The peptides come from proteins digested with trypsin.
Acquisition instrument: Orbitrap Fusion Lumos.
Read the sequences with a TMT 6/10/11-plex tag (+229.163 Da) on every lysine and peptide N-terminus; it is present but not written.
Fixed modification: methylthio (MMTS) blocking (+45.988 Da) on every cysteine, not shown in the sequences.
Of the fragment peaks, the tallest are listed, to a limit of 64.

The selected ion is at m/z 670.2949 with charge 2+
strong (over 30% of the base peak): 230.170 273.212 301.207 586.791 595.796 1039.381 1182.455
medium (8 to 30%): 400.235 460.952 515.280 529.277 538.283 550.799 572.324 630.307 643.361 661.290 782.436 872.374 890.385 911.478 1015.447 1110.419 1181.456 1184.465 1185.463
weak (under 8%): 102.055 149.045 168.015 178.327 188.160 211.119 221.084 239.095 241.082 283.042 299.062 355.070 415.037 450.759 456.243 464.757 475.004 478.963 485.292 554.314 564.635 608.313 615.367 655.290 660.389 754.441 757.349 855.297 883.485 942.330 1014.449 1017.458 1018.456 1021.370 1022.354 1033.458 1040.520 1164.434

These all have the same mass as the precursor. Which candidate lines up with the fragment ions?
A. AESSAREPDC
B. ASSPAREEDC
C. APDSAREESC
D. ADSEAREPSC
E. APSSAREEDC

Answer: E, APSSAREEDC.

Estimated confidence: 99%
Peaks accounted for: 168.02: y1; 283.04: y2; 855.30: y7; 942.33: y8; 1039.38: y9; 301.21: b1; 485.29: b3; 572.32: b4; 643.36: b5; 400.24: b6++; 464.76: b7++; 529.28: b8++; 586.79: b9++; 1021.37: y9-H2O; 1022.35: y9-NH3; 554.31: b4-H2O; 782.44: b6-NH3; 911.48: b7-NH3; 456.24: b7-NH3++; 1040.52: b8-NH3; 273.21: a1; 615.37: a5; 661.29: prec-H2O++; 102.06: Imm-E; 230.17: whole tag